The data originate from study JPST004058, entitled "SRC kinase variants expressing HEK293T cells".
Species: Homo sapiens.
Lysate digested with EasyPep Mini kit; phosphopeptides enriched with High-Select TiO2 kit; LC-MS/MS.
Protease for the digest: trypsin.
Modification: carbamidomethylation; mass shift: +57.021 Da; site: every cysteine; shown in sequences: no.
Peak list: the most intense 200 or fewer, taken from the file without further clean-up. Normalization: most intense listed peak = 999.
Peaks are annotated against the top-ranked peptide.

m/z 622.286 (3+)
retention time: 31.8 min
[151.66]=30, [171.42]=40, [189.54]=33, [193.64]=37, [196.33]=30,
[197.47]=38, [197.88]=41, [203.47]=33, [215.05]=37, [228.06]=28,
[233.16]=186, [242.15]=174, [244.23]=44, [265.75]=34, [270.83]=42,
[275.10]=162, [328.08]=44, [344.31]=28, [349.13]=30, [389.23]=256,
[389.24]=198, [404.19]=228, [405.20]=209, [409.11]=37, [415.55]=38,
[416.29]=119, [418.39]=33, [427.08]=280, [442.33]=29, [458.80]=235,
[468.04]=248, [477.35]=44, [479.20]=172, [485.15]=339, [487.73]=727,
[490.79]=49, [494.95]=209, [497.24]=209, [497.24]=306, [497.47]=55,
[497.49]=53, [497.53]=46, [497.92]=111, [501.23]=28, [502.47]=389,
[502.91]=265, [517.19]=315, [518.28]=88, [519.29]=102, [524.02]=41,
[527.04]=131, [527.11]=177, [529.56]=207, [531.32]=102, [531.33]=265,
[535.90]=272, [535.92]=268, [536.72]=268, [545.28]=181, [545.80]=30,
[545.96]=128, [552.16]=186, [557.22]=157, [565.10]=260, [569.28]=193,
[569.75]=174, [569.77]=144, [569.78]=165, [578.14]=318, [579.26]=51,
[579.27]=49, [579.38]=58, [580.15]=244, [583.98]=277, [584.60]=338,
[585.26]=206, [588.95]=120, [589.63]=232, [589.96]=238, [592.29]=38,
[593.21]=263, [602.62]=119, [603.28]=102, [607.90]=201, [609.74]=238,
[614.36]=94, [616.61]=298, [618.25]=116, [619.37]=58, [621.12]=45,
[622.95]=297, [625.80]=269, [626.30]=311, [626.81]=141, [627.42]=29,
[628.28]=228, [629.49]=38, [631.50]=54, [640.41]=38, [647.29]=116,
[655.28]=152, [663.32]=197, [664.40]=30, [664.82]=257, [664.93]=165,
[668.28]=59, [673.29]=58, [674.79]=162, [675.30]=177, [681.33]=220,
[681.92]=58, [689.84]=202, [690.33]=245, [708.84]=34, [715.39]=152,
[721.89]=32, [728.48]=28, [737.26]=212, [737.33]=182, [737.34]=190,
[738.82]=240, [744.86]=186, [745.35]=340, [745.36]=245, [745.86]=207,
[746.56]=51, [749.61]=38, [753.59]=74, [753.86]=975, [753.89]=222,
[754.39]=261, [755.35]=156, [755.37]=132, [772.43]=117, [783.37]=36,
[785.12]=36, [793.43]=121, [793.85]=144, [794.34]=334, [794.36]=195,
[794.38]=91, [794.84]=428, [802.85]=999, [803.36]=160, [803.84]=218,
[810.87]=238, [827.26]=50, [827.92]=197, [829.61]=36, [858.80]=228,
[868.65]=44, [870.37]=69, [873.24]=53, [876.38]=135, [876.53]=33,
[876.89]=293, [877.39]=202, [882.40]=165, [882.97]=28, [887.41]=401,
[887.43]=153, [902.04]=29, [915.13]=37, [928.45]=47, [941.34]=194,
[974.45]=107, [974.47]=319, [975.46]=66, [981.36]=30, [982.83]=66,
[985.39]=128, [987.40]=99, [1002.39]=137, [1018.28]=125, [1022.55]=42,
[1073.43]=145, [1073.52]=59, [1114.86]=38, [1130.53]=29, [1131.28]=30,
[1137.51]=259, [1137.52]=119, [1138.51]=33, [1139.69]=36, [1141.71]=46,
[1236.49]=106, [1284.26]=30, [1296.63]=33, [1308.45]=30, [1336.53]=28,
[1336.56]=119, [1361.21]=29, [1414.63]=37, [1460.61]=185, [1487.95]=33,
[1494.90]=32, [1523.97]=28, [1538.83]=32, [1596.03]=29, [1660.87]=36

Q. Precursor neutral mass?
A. From (m/z − 1.00728) × 3 we get 1863.836 Da.

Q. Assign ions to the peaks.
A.
m/z 531.33: y4
m/z 870.37: y7
m/z 985.39: y8
m/z 536.72: y9 2+
m/z 618.25: y10 2+
m/z 674.79: y11 2+
m/z 738.82: y12 2+
m/z 802.85: y13 2+
m/z 876.38: y14 2+
m/z 389.23: b3
m/z 793.43: b6
m/z 887.41: y8-H3PO4
m/z 974.47: y9-H3PO4
m/z 487.73: y9-H3PO4 2+
m/z 1137.52: y10-H3PO4
m/z 609.74: y10-NH3 2+
m/z 625.80: y11-H3PO4 2+
m/z 689.84: y12-H3PO4 2+
m/z 753.86: y13-H3PO4 2+
m/z 793.85: y13-H2O 2+
m/z 794.34: y13-NH3 2+
m/z 233.16: a2
m/z 589.63: p-H3PO4 3+
m/z 616.61: p-NH3 3+
m/z 427.08: internal SDGS(+79.97)
m/z 626.30: y11-H3PO4 2+ isotope
m/z 626.81: y11-H3PO4 2+ 2nd isotope
m/z 675.30: y11 2+ isotope
m/z 794.36: y13-H2O 2+ isotope
m/z 794.84: y13-NH3 2+ isotope
m/z 803.36: y13 2+ isotope
m/z 975.46: y9-H3PO4 isotope

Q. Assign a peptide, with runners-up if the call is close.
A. LFQQIYSDGS(+79.97)DEVKR
How sure: strong, 95%

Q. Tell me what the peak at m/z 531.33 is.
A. mz=531.33; ion=y4; description=the last 4 residues (EVKR), charge 1+